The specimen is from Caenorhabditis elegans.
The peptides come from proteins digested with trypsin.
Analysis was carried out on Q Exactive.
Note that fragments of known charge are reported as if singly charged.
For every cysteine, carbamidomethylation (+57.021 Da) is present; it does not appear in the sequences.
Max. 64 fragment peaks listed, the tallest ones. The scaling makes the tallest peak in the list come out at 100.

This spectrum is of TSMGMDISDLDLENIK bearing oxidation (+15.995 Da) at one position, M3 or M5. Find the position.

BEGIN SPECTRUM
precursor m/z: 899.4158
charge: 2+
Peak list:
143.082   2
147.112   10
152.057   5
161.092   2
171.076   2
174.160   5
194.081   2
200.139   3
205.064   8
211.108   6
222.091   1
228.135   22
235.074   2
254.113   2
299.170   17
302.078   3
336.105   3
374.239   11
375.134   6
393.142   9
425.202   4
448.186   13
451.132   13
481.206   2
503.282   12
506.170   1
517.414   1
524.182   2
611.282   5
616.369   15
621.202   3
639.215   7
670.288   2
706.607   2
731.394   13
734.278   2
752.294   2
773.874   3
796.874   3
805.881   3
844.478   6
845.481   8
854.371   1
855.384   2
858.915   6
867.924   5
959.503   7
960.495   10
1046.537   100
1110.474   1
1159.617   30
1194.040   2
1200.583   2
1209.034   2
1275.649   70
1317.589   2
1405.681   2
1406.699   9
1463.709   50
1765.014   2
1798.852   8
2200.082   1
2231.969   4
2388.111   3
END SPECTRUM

The site is M3: TSM[+15.9949]GMDISDLDLENIK. It is M3, and not M5, that fits b4 at 393.142 and y12 at 1405.681.

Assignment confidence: 99%
Peak assignments: 1046.537 (y9), 1159.617 (y10), 228.135 (internal-NI), 616.369 (y5), 731.394 (y6), 451.132 (internal-M[+15.9949]GMD), 503.282 (y4), 374.239 (y3), 147.112 (y1), 393.142 (b4), 205.064 (internal-M[+15.9949]G), 639.215 (b6), 959.503 (y8), 844.478 (y7), 375.134 (b4-H2O), 336.105 (internal-M[+15.9949]GM), 200.139 (internal-NI-CO), 621.202 (b6-H2O), 235.074 (internal-SM[+15.9949]), 752.294 (b7), 1405.681 (y12), 734.278 (b7-H2O), 524.182 (b5), 161.092 (a2), 171.076 (b2-H2O), 506.170 (b5-H2O)